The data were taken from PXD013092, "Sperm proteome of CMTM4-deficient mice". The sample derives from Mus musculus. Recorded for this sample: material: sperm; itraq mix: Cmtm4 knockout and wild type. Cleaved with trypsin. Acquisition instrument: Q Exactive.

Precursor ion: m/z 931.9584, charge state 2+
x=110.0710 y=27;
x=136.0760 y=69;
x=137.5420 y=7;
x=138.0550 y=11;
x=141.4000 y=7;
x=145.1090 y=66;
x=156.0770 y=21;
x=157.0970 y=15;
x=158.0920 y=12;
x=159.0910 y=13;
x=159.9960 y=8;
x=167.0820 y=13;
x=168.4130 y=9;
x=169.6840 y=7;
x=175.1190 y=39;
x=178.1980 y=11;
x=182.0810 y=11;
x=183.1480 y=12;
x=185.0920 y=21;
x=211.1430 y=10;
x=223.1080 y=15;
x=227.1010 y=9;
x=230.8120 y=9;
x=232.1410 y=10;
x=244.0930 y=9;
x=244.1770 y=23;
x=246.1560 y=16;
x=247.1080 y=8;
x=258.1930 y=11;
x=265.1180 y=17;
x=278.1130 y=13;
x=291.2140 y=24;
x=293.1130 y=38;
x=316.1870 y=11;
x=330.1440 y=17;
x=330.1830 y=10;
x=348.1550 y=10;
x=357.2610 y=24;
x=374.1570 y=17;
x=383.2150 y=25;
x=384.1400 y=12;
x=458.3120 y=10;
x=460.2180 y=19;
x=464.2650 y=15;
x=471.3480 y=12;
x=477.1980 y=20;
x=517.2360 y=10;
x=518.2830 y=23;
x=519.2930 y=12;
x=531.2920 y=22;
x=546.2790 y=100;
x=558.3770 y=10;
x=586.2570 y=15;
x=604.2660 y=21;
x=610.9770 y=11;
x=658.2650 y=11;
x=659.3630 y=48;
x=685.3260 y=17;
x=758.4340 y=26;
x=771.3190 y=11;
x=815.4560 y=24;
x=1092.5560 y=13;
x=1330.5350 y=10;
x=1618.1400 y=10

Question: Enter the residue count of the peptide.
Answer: Peptide length = 14 residues.

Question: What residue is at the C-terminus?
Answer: Residue: tyrosine (Y).

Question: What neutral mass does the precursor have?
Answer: 1861.902 Da, i.e. (m/z − 1.00728) × 2.

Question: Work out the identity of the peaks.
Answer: 182.0810 y1, 658.2650 y5, 246.1560 b1, 383.2150 b2, 546.2790 b3, 659.3630 b4, 758.4340 b5, 815.4560 b6, 1092.5560 b8, 293.1130 y2-H2O, 518.2830 a3, 330.1440 int PSY-H2O, 348.1550 int PSY, 477.1980 int PSYE, 110.0710 imm(H), 136.0760 imm(Y), 145.1090 intact tag

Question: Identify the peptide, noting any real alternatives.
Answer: [+144.1021]-THYIVGYNLPSYEY
Certainty: high, 99%
Also possible: none in contention

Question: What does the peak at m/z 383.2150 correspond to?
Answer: m/z 383.2150 is due to b2, that is, the first 2 residues (TH), charge 1+.

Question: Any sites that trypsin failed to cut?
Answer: Zero.